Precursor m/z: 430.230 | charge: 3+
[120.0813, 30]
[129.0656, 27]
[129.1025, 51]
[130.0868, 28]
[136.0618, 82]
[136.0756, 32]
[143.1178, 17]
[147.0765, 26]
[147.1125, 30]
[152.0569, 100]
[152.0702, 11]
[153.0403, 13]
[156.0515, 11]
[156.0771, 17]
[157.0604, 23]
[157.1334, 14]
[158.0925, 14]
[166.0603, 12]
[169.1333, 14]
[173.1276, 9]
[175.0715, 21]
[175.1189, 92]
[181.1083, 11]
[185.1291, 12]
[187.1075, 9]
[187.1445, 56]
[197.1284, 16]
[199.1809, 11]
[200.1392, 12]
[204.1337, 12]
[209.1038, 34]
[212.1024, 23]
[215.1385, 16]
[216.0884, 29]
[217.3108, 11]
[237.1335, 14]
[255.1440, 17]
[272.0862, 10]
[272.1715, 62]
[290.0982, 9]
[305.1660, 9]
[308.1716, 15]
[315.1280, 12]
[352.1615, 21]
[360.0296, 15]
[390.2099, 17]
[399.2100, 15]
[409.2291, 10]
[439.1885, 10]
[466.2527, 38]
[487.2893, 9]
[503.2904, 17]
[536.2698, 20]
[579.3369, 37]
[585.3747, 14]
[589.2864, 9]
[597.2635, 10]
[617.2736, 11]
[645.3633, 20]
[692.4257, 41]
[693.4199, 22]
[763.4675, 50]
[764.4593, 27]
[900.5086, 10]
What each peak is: 175.1189 (y1 +R), 272.1715 (y2 +P), 409.2291 (y3 +H), 466.2527 (y4 +G), 579.3369 (y5 +L), 692.4257 (y6 +L), 900.5086 (y8 +HA), 175.0715 (b2 +SS), 290.0982 (b3 +D), 597.2635 (b6 +VHA), 158.0925 (y1-NH3), 255.1440 (y2-NH3), 157.0604 (b2-H2O), 272.0862 (b3-H2O), 147.0765 (a2), 308.1716 (internal VHA), 352.1615 (internal DVH)
Assignment: SSDVHALLGHPR
Certainty: 0.99
Next best: none close
Chemical formula: C55H89N19O17
Share of listed intensity explained: 30%
Bond coverage: 9 of 11
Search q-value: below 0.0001
Taxon: Proteus mirabilis
Observed mass: 1287.668 Da
Order taken from the database: H5-A6

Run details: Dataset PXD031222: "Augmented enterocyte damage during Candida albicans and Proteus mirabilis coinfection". Organisms in this study: Candida albicans and Proteus mirabilis HI4320. Recorded for this sample: strain: HI4320; medium: KBM cell culture medium; treatment: none (unconditioned medium); time: 5 h. Digestion was done with trypsin. Instrument: Q Exactive HF.